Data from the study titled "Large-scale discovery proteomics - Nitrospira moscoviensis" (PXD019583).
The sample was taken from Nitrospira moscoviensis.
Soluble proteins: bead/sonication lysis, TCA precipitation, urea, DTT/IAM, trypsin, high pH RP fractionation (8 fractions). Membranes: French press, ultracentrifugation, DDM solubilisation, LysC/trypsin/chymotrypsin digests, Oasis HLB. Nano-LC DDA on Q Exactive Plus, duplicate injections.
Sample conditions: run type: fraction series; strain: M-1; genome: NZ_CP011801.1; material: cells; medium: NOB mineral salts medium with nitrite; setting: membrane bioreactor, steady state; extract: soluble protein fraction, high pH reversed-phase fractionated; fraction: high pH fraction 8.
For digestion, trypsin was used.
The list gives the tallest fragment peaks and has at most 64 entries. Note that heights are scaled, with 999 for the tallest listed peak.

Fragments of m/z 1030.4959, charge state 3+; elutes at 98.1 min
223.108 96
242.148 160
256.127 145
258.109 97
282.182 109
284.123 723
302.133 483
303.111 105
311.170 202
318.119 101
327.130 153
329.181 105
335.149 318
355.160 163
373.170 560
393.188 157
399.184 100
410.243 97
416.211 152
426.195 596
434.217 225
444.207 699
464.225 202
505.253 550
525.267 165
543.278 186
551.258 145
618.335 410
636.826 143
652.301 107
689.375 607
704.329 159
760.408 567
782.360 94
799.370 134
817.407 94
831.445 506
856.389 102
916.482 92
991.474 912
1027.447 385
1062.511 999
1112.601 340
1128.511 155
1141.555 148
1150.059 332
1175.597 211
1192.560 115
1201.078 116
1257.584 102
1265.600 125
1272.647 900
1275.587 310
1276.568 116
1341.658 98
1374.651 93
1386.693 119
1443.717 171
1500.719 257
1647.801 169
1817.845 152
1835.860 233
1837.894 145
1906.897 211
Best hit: DSVAAVFTPGTHASTFGGNPLAC[Carbamidomethyl]AAALAVC[Carbamidomethyl]R - firm, 99%
Mods: carbamidomethylation on C23 and carbamidomethylation on C30
Elemental formula: C133H209N39O42S2
Source protein: Acetylornithine aminotransferase (argD, A0A0K2G7C3)
Protein positions: 267-297
Neutral mass: 3088.466 Da
Stretches of unproven order: D1-V3, F7-T8, P9-H12, S14-T15, C30-R31
Annotation:
| m/z | ion |
|---|---|
| 1062.511 | y10+ |
| 991.474 | y9+ |
| 1272.647 | y12+ |
| 284.123 | b3-H2O+ |
| 444.207 | b5+ |
| 689.375 | y6+ |
| 426.195 | b5-H2O+ |
| 760.408 | y7+ |
| 373.170 | b4+ |
| 505.253 | y4+ |
| 831.445 | y8+ |
| 302.133 | b3+ |
| 618.335 | y5+ |
| 1150.059 | y23++ |
| 335.149 | y2+ |
| 1500.719 | y15+ |
| 1835.860 | y18+ |
| 434.217 | y3+ |
| 1175.597 | y11+ |
| 1906.897 | y19+ |
| 464.225 | PGTHA internal |
| 543.278 | b6+ |
| 1443.717 | y14+ |
| 1647.801 | y16+ |
| 525.267 | b6-H2O+ |
| 355.160 | b4-H2O+ |
| 242.148 | VAA internal |
| 393.188 | PGTH internal |
| 1817.845 | b19+ |
| 416.211 | a5+ |
| 1141.555 | y23-NH3++ |
| 256.127 | TPG internal |
| 551.258 | PGTHAS internal |
| 636.826 | y12++ |
| 1265.600 | y25-NH3++ |
| 1386.693 | y13+ |
| 1192.560 | b25-NH3++ |
| 282.182 | PLA internal |
| 329.181 | SVAA internal |
| 303.111 | AC[Carbamidomethyl]A internal |
| 318.119 | y2-NH3+ |